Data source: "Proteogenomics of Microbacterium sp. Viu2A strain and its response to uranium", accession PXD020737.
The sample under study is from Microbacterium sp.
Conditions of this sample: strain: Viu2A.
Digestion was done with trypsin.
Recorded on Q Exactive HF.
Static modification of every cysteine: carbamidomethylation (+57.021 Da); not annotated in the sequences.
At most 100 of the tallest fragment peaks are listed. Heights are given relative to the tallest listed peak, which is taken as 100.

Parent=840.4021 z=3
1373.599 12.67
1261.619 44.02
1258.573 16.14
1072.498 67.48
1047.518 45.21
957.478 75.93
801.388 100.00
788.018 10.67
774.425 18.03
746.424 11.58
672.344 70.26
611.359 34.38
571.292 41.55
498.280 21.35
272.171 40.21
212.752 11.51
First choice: GRNAVLYSGEVDWDGVETGNQPR - 95%
Modified residues: none; Intensity explained: 95%; Bonds covered: 12 of 22; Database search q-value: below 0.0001; Measured neutral mass: 2518.184 Da
What each peak is:
ion	m/z
y2	272.171
b5	498.280
y5	571.292
b6	611.359
y6	672.344
b7	774.425
y7	801.388
y9	957.478
b10	1047.518
y10	1072.498
y11	1258.573
b12	1261.619
y12	1373.599